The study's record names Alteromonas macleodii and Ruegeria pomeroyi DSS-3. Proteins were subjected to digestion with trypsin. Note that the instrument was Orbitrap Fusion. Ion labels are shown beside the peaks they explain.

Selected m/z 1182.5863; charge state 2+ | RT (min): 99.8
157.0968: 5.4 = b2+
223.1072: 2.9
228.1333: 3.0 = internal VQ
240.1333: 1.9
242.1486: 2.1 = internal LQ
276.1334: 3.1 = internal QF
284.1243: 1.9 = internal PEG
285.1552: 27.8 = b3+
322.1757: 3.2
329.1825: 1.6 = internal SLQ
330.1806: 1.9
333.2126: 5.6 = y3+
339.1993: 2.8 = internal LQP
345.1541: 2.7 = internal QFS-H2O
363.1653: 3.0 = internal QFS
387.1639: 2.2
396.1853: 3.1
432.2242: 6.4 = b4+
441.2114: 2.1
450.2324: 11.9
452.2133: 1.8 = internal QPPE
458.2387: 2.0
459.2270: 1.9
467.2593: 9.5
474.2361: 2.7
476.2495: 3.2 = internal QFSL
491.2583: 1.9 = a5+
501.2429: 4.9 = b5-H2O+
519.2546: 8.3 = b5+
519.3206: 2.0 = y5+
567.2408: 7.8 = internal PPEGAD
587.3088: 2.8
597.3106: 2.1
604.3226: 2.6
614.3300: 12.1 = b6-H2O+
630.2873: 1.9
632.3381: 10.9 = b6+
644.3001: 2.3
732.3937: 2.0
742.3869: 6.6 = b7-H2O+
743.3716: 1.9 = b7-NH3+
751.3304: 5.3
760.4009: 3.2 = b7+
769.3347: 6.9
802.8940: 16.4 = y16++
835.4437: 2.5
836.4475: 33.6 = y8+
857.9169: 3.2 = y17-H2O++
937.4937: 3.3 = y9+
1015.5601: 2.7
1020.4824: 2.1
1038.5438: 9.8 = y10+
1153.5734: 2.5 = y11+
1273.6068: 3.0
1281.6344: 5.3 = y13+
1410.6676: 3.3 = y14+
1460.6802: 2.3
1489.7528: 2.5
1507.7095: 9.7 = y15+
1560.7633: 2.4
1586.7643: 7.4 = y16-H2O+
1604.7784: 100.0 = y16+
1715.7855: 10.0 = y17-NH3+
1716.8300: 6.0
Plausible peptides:
#1 GVQFSLQPPEGADTTPGYSVSVK - confident, 99%
Mods: none | Backbone bonds with an ion: 15 of 22 | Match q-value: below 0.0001 | From protein: Uncharacterized protein (SPO3652, Q5LMB1) | Protein positions: 128-150 | Measured neutral mass: 2363.158 Da | Order taken from the database: G1-V2, G11-A12, P16-Y18, S19-V20, S21-K23